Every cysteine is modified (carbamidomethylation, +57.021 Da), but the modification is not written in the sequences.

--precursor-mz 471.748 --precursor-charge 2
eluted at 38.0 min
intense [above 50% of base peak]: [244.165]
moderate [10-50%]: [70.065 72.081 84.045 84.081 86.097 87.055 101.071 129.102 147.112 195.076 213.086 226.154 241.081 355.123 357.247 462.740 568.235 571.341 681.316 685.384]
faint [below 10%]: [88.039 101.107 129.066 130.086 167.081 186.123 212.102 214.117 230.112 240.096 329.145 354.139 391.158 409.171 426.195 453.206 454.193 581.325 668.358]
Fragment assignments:
m/z 147.112: y1+ +K
m/z 244.165: y2+ +P
m/z 357.247: y3+ +L
m/z 571.341: y5+ +VD
m/z 685.384: y6+ +N
m/z 129.102: y1-H2O+
m/z 130.086: y1-NH3+
m/z 226.154: y2-H2O+
m/z 668.358: y6-NH3+
m/z 240.096: b2-H2O+
m/z 241.081: b2-NH3+
m/z 354.139: b3-H2O+
m/z 355.123: b3-NH3+
m/z 453.206: b4-H2O+
m/z 454.193: b4-NH3+
m/z 568.235: b5-H2O+
m/z 681.316: b6-H2O+
m/z 101.071: a1+
m/z 230.112: a2+
m/z 462.740: precursor-H2O++
m/z 186.123: internal NV-CO
m/z 214.117: internal NV
m/z 329.145: internal NVD
m/z 70.065: Imm-P
m/z 72.081: Imm-V
m/z 84.045: Imm-E-H2O
m/z 84.081: Imm-K-NH3
m/z 86.097: Imm-L/I
m/z 87.055: Imm-N
m/z 88.039: Imm-D
m/z 101.107: Imm-K
Match: QENVDLPK, confident, 99%
Chemical formula: C40H67N11O15; Calculated mass: 941.4818 Da; Share of listed intensity explained: 87%; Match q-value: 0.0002; Neutral mass: 941.481 Da; Order taken from the database: Q1-E2, V4-D5

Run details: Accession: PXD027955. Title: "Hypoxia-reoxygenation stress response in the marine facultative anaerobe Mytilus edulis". Sample organism: Mytilus edulis. Recorded for this sample: material: digestive gland mitochondria; extract: phosphoprotein enrichment; treatment: hypoxia-reoxygenation (10 min anoxia, 15 min reoxygenation). Cleaved with trypsin. Data acquired on Q Exactive.